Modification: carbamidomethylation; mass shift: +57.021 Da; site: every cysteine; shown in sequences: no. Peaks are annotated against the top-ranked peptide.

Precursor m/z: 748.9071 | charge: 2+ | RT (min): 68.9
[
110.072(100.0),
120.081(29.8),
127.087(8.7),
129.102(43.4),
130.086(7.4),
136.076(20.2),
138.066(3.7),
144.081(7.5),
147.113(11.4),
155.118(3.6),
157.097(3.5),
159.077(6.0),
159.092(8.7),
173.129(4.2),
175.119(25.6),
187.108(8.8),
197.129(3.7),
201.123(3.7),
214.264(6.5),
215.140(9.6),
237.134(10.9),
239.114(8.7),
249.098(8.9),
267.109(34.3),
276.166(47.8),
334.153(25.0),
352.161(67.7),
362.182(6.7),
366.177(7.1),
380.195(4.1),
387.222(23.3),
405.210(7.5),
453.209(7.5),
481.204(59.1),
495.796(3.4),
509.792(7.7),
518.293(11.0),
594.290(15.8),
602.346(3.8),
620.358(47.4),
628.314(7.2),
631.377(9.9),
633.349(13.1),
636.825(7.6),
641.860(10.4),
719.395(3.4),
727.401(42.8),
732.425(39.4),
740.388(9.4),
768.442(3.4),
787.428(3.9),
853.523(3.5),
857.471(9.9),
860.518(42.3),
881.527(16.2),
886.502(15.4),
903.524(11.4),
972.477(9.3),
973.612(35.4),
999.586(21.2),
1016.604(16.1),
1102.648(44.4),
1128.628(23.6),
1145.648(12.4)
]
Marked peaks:
175.119: y1 +R
276.166: y2 +T
405.210: y3 +E
518.293: y4 +L
631.377: y5 +I
732.425: y6 +T
903.524: y7 +K[Carbamyl]
1016.604: y8 +I
1145.648: y9 +E
641.860: y10++ +H
352.161: b3 +DVH
481.204: b4 +E
594.290: b5 +I
886.502: y7-NH3
999.586: y8-NH3
1128.628: y9-NH3
633.349: y10-NH3++
334.153: b3-H2O
187.108: a2
453.209: a4
740.388: p-NH3++
197.129: int. TI-H2O
215.140: int. TI
237.134: int. VH
239.114: int. HE-CO
249.098: int. HE-H2O
267.109: int. HE
362.182: int. HEI-H2O
366.177: int. VHE
380.195: int. HEI
110.072: imm H
Assignment: DVHEIK[Carbamyl]TILETR [probable, 90%]
Modified residues: carbamylation on K6
Chemical formula: C64H109N19O22
Monoisotopic mass: 1495.7995 Da
Precursor mass error: +0.1 ppm
Matched intensity: 57%
Cleavages seen: 10 of 11
Species: Dreissena polymorpha
Neutral mass: 1495.800 Da

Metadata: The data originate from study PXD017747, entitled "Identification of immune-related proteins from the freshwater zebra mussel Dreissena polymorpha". Origin (species): Dreissena polymorpha. Digestion enzyme: trypsin. Run on Q Exactive HF.